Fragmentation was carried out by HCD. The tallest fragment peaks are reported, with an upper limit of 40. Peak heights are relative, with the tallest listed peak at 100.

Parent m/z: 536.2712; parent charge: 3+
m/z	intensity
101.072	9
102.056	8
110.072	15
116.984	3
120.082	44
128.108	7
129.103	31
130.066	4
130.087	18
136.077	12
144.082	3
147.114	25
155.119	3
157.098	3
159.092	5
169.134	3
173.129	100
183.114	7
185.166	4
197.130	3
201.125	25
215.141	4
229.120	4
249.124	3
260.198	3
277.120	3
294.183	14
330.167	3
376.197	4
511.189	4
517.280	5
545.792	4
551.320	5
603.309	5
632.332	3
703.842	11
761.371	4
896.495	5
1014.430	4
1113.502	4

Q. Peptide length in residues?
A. Residues: 15.

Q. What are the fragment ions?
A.
- 147.114: y1 +K
- 294.183: y2 +F
- 197.130: y3²⁺ +V
- 896.495: y7
- 517.280: y8²⁺ +H
- 545.792: y9²⁺ +G
- 603.309: y10²⁺ +N[Deamidated]
- 703.842: y13²⁺ +GGS
- 201.125: b2 +TV
- 129.103: y1-H2O
- 130.087: y1-NH3
- 183.114: b2-H2O
- 173.129: a2
- 157.098: VG internal
- 249.124: FE-CO internal
- 277.120: FE internal
- 102.056: imm E
- 110.072: imm H
- 120.082: imm F

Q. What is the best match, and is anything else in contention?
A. TVGGSN[Deamidated]GHFELNVFK
Confidence: confident, 99%

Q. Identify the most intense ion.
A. m/z 173.129 is labelled a2, which refers to the first 2 residues (TV), charge 1+, minus CO.